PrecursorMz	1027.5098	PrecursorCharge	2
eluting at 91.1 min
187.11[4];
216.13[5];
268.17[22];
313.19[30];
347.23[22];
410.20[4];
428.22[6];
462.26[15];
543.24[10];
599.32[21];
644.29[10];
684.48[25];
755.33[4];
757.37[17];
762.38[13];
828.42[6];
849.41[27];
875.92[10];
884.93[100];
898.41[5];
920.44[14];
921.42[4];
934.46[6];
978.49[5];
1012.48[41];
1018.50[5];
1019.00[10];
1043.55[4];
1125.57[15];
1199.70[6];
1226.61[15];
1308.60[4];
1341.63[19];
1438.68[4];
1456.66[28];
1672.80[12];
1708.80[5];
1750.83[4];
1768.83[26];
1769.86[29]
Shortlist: {"VSVPSKDDTIYSYHDSIK": 0.99}
Chemical formula: C91H140N22O32 | Precursor error: +2.3 ppm | Backbone bonds with an ion: 12 of 17 | Measured neutral mass: 2053.005 Da
Annotation: 187.11 (b2); 216.13 (SK internal); 268.17 (b3-18); 313.19 (PSK internal); 347.23 (y3); 428.22 (PSKD internal); 462.26 (y4); 543.24 (PSKDD internal); 599.32 (y5); 644.29 (PSKDDT internal); 762.38 (y6); 828.42 (b8); 849.41 (y7); 875.92 (y15-18(2+)); 884.93 (y15(2+)); 934.46 (y16(2+)); 1012.48 (y8); 1018.50 (parent-18(2+)); 1019.00 (parent-17(2+)); 1125.57 (y9); 1226.61 (y10); 1341.63 (y11); 1438.68 (b13-17); 1456.66 (y12); 1750.83 (y15-18); 1768.83 (y15)

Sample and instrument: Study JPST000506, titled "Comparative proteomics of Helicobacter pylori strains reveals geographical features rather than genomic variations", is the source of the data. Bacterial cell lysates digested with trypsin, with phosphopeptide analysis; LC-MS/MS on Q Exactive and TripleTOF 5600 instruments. Sample conditions: organism: Helicobacter pylori. The protease used was trypsin.